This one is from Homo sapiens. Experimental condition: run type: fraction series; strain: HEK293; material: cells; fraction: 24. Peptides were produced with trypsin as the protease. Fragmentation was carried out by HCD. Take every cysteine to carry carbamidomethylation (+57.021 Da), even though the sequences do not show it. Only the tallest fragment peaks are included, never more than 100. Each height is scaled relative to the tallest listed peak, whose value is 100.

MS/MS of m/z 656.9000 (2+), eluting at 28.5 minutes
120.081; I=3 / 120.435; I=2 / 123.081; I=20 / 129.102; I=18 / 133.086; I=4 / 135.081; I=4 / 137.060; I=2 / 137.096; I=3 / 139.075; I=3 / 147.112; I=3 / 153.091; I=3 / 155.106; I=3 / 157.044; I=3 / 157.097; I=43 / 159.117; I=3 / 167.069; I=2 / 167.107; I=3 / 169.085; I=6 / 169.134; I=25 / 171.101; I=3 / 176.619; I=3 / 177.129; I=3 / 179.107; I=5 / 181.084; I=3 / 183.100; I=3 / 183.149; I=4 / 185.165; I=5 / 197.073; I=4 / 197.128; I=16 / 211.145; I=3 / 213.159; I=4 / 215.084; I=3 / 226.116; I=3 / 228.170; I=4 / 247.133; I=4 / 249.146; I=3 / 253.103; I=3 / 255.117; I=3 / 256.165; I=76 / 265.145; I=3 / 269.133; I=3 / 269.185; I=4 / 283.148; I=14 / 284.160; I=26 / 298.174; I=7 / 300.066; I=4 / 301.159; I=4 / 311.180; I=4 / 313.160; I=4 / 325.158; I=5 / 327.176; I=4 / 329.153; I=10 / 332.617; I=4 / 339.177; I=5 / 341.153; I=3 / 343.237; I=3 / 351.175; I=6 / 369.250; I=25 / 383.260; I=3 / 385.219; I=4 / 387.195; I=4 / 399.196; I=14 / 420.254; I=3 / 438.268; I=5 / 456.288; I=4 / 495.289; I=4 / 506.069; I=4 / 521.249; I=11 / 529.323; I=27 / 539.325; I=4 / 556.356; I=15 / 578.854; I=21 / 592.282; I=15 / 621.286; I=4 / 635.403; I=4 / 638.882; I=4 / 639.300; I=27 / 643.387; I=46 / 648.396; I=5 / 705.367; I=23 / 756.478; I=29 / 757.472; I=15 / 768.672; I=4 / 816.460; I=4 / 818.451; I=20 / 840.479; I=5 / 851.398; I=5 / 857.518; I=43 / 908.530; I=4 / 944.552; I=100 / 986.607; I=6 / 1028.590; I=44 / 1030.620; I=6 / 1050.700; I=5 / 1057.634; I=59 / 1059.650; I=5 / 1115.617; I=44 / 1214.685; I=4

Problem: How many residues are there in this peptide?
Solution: It has 12 residues.

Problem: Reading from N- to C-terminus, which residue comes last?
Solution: Lysine, symbol K.

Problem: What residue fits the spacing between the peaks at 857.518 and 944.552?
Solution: The residue mass of serine (S) is 87.032, which matches the gap of 87.034.

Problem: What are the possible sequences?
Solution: (+43.01)-LVLSTLSGRPVK - high

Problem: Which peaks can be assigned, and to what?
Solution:
ion	m/z
y9	944.552
b2	256.165
y10	1057.634
y6	643.387
y8	857.518
b1	157.097
y7	756.478
y10^2	529.323
internal PV-28	169.134
b3	369.250
y11^2	578.854
a1	129.102
internal PV	197.128
y5	556.356
b4-18	438.268
internal VL-28	185.165
internal VL	213.159
internal GRP	311.180
a2	228.170
y8-18^2	420.254
y3	343.237
y1	147.112

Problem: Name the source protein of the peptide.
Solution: RNA 3'-terminal phosphate cyclase-like protein (RCL1, Q9Y2P8), residues 20 to 31.